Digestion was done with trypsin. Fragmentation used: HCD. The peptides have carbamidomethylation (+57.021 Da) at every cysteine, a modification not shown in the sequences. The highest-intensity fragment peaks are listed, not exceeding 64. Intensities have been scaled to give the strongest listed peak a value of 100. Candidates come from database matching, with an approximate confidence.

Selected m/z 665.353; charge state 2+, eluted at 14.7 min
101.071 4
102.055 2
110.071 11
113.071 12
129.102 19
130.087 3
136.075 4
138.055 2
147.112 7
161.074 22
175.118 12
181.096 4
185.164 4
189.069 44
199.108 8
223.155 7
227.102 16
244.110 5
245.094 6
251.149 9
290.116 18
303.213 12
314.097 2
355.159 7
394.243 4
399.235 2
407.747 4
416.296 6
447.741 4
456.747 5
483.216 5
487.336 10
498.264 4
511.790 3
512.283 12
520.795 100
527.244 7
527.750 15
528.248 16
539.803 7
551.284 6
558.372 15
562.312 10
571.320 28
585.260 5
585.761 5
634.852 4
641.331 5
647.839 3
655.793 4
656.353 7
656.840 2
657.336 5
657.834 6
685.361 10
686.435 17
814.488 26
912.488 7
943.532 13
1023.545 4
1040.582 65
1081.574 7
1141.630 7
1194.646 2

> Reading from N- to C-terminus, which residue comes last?
Lysine, i.e. K.

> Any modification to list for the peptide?
No, there is none to report.

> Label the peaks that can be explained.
{"y9 2+": 520.795, "y9": 1040.582, "b2": 189.069, "y10 2+": 571.320, "y7": 814.488, "a2": 161.074, "y1-H2O": 129.102, "b3": 290.116, "y6": 686.435, "int. PE": 227.102, "y5": 558.372, "y8": 943.532, "y9-NH3 2+": 512.283, "y2": 303.213, "y4": 487.336, "y10-H2O 2+": 562.312, "int. TP": 199.108, "int. PEQ": 355.159, "y10": 1141.630, "y1": 147.112, "y3": 416.296, "int. PEQQ": 483.216, "int. TP-H2O": 181.096, "imm(Q)": 101.071, "y7 2+": 407.747, "y1-NH3": 130.087, "y9-H2O 2+": 511.790, "y7-NH3 2+": 399.235, "imm(E)": 102.055, "p-NH3 2+": 656.840}

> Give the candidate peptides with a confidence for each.
1. GMTPEQQAAIRK (very high)